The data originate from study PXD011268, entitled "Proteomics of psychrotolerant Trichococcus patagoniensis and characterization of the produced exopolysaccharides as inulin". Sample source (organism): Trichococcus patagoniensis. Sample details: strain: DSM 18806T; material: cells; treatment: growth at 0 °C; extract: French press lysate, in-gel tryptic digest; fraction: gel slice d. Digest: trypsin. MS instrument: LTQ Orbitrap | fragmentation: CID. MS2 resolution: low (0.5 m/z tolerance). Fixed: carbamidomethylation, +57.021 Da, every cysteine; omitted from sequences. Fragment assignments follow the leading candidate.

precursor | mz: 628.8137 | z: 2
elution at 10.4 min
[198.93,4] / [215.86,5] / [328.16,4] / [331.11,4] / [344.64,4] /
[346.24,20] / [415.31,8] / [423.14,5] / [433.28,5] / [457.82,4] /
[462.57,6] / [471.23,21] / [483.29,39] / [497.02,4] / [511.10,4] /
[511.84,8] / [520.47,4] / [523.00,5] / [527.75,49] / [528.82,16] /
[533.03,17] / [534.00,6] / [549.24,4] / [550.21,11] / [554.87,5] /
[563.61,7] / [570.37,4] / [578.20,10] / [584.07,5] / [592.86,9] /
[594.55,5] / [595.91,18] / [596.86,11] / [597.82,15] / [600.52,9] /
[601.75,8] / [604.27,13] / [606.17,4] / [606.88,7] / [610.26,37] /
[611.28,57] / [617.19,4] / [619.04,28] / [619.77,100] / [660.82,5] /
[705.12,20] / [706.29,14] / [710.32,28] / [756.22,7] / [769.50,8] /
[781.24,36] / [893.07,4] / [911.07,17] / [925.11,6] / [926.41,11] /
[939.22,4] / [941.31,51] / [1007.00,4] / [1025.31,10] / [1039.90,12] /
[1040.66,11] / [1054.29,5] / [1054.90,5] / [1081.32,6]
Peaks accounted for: 346.24 = y3 +NGR | 483.29 = y4 +H | 611.28 = y5 +Q | 710.32 = y6 +V | 781.24 = y7 +A | 941.31 = y8 +C | 471.23 = y8²⁺ | 527.75 = y9²⁺ +I | 578.20 = y10²⁺ +T | 1025.31 = b9 | 328.16 = y3-H2O | 756.22 = b7-H2O | 619.77 = p-H2O²⁺
ID: TTICAVQHNGR, probability 0.99
Molecular formula: C50H85N19O17S; Theoretical neutral mass: 1255.6092 Da; Explained intensity: 49%; Cleavages seen: 9 of 10; Source protein: ATP-dependent protease subunit HslV (hslV, A0A2T5IKX3); Protein positions: 2-12; Organism: Trichococcus patagoniensis; Measured neutral mass: 1255.613 Da; Stretches of unproven order: G10-R11